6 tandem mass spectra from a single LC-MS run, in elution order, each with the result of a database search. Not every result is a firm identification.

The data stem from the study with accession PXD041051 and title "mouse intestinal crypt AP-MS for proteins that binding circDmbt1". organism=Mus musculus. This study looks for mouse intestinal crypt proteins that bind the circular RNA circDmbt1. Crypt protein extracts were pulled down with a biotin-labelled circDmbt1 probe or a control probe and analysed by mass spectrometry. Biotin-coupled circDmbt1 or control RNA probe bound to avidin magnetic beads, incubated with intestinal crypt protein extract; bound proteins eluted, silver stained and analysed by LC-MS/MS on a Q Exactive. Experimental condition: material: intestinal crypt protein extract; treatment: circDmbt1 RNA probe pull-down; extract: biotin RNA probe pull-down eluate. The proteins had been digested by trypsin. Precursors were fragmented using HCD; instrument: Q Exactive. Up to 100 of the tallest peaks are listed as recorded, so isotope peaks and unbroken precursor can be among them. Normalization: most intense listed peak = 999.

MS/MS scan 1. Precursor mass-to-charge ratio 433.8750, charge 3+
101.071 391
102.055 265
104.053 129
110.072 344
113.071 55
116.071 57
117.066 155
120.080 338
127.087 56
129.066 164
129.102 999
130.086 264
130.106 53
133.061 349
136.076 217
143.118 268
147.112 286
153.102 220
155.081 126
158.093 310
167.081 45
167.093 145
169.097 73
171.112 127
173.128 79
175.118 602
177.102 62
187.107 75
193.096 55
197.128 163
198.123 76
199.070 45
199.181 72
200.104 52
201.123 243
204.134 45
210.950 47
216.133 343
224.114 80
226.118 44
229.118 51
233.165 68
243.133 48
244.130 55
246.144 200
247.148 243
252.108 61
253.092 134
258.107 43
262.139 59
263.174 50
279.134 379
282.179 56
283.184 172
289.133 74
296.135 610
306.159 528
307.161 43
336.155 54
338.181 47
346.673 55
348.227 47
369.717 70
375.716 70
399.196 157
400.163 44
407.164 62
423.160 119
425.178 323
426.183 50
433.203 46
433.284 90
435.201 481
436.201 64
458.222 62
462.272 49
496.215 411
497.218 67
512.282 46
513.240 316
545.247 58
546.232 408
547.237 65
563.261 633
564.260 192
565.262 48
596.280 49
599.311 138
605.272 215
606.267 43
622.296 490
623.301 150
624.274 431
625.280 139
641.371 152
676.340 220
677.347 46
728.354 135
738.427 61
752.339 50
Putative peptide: TH(cam)EAQIQEMR
Assignment confidence: uncertain
Also possible: (cam)-THEAQIQEMR (outside chance)
These differ only in where the modification sits.
Neutral mass: 1298.603 Da
Peak identities (top candidate):
175.12	y1
306.16	y2
563.26	y4
676.34	y5
296.14	b2
425.18	b3
496.22	b4
624.27	b5
158.09	y1-NH3
289.13	y2-NH3
545.25	y4-H2O
546.23	y4-NH3
407.16	b3-H2O
606.27	b5-H2O
596.28	a5
101.07	immonium Q
102.06	immonium E
104.05	immonium M
110.07	immonium H
307.16	y2 iso1
426.18	b3 iso1
497.22	b4 iso1
547.24	y4-NH3 iso1
564.26	y4 iso1
565.26	y4 iso2
625.28	b5 iso1
677.35	y5 iso1

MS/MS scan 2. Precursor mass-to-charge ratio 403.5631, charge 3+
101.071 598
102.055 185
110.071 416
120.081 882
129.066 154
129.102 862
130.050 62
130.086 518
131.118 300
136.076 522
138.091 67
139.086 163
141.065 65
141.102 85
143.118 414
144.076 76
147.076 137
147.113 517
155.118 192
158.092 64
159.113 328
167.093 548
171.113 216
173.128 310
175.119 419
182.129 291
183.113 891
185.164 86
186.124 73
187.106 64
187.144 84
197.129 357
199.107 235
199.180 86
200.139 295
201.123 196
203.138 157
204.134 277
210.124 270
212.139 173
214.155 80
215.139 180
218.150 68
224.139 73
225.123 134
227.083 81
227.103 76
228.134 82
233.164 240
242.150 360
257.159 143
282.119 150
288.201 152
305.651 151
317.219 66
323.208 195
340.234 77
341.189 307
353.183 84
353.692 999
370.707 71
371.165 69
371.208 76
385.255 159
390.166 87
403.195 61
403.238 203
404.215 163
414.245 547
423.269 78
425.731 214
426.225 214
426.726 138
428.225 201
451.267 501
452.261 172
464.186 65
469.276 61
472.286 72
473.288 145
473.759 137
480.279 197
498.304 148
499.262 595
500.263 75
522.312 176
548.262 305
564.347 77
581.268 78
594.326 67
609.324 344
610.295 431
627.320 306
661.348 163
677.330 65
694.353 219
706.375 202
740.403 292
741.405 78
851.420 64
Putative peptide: QVLQLQASH(cam)K
Assignment confidence: favoured
Neutral mass: 1207.667 Da
Peak identities:
147.11	y1
341.19	y2
428.23	y3
499.26	y4
627.32	y5
740.40	y6
370.71	y6++
228.13	b2
469.28	b4
129.10	y1-H2O
130.09	y1-NH3
610.30	y5-NH3
305.65	y5-NH3++
425.73	y7-H2O++
426.23	y7-NH3++
210.12	b2-H2O
323.21	b3-H2O
451.27	b4-H2O
564.35	b5-H2O
101.07	a1
200.14	a2
110.07	immonium H
426.73	y7-NH3++ iso1
500.26	y4 iso1
741.41	y6 iso1

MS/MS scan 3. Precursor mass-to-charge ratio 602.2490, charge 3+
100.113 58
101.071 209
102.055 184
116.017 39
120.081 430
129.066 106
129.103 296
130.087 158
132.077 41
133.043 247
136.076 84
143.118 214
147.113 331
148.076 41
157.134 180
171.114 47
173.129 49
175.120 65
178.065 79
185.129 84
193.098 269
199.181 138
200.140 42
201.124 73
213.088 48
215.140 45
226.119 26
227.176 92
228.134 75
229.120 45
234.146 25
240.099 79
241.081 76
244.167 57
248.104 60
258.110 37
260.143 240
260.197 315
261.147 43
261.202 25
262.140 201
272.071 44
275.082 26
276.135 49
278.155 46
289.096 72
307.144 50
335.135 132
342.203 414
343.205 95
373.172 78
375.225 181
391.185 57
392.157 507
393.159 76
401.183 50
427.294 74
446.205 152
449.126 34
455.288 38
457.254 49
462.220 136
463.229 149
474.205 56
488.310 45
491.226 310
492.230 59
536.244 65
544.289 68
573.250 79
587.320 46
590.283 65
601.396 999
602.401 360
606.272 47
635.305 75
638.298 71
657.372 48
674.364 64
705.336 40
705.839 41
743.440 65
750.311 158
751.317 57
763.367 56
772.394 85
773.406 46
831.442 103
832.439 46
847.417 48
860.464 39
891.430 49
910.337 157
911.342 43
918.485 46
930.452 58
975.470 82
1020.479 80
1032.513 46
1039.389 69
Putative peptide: (cam)-YNGVFQEC(cam)C(cam)QAEDK
Assignment confidence: favoured
Neutral mass: 1803.725 Da
Peak identities:
147.11	y1
262.14	y2
391.19	y3
462.22	y4
590.28	y5
750.31	y6
910.34	y7
1039.39	y8
335.14	b2
392.16	b3
491.23	b4
638.30	b5
129.10	y1-H2O
130.09	y1-NH3
373.17	y3-H2O
573.25	y5-NH3
474.21	b4-NH3
193.10	a1
307.14	a2
463.23	a4
449.13	internal C(cam)C(cam)Q
101.07	immonium Q
102.06	immonium E
120.08	immonium F
133.04	immonium C(cam)
136.08	immonium Y
393.16	b3 iso1
492.23	b4 iso1
751.32	y6 iso1
911.34	y7 iso1

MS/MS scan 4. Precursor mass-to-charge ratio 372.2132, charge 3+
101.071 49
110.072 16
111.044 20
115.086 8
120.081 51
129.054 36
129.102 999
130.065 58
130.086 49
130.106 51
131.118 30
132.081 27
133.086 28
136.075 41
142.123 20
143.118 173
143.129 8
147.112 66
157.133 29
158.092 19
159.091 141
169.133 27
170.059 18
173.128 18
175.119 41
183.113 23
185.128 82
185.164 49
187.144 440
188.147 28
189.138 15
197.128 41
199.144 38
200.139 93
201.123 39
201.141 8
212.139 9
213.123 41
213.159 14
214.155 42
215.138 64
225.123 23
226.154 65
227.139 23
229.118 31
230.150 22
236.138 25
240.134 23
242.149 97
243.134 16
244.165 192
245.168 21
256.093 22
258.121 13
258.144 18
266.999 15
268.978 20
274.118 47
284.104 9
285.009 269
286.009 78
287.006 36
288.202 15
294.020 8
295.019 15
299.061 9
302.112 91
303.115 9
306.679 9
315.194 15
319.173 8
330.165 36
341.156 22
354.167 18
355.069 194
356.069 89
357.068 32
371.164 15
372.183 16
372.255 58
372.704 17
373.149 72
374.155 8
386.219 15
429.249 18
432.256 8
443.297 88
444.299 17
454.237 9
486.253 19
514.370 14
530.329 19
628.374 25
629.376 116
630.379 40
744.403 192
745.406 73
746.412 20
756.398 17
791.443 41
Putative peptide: (cam)-VTLDWAKPK
Assignment confidence: favoured
Neutral mass: 1113.618 Da
Peak identities:
147.11	y1
244.17	y2
443.30	y4
629.38	y5
315.19	y5++
744.40	y6
429.25	y7++
258.14	b2
486.25	b4
130.09	y1-NH3
226.15	y2-H2O
227.14	y2-NH3
306.68	y5-NH3++
240.13	b2-H2O
129.10	a1
230.15	a2
187.14	internal TL-CO
197.13	internal TL-H2O
200.14	internal AK
201.12	internal LD-CO
215.14	internal TL
229.12	internal LD
258.12	internal WA
274.12	internal DW-CO
302.11	internal DW
330.17	internal TLD
373.15	internal DWA
386.22	internal WAK
159.09	immonium W
130.11	a1 iso1
188.15	internal TL-CO iso1
201.14	internal AK iso1
245.17	y2 iso1
303.12	internal DW iso1
374.16	internal DWA iso1
444.30	y4 iso1
630.38	y5 iso1
745.41	y6 iso1
746.41	y6 iso2

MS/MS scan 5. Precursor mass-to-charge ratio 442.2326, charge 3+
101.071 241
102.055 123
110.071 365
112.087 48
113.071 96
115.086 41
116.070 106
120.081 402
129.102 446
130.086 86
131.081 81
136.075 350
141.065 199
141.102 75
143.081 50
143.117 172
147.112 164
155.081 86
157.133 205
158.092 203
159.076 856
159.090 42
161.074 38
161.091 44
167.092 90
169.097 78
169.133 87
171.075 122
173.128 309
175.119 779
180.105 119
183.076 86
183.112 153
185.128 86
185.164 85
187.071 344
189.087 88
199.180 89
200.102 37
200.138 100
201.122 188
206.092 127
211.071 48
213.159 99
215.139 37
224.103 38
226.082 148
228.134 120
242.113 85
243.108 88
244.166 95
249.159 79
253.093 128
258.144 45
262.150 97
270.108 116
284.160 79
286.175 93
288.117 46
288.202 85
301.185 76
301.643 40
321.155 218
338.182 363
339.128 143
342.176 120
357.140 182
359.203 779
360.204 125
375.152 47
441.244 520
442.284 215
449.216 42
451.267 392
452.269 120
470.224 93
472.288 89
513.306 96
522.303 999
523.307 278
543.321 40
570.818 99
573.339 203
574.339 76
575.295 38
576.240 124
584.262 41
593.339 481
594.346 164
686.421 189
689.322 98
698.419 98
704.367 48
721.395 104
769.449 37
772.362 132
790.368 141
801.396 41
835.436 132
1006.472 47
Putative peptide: DATSLNQAALYR isolated at M+2
Assignment confidence: secure
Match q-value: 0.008
Neutral mass: 1323.676 Da (M+2 peak)
Order not fixed by the main ion series: D1-A2
Peak identities:
175.12	y1
338.18	y2
451.27	y3
522.30	y4
593.34	y5
721.40	y6
835.44	y7
187.07	b2
288.12	b3
375.15	b4
158.09	y1-NH3
321.16	y2-NH3
704.37	y6-NH3
270.11	b3-H2O
357.14	b4-H2O
470.22	b5-H2O
584.26	b6-H2O
159.08	a2
101.07	immonium Q
112.09	immonium R-NH3
136.08	immonium Y
452.27	y3 iso1
523.31	y4 iso1
594.35	y5 iso1

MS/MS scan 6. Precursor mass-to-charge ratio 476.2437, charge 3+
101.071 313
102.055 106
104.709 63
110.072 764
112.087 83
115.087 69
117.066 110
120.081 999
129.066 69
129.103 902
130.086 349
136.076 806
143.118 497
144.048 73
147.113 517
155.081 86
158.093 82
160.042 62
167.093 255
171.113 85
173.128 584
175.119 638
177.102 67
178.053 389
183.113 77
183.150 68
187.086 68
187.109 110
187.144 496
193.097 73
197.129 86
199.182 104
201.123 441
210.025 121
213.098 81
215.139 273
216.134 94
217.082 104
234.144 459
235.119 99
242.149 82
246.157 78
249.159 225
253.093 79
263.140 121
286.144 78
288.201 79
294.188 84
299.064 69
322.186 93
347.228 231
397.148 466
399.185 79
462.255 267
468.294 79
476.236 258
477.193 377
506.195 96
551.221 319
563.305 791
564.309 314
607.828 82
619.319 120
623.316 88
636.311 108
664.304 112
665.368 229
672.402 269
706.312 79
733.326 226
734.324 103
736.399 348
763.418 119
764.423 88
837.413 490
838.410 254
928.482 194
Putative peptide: (cam)-SDHPGISITDLSK
Assignment confidence: outside chance
Also possible: SDH(cam)PGISITDLSK (outside chance)
These differ only in where the modification sits.
Neutral mass: 1425.709 Da
Peak identities (top candidate):
147.11	y1
234.14	y2
347.23	y3
462.26	y4
563.31	y5
763.42	y7
397.15	b3
551.22	b5
664.30	b6
129.10	y1-H2O
130.09	y1-NH3
216.13	y2-H2O
733.33	b7-H2O
117.07	a1
636.31	a6
110.07	immonium H
564.31	y5 iso1
734.32	b7-H2O iso1
764.42	y7 iso1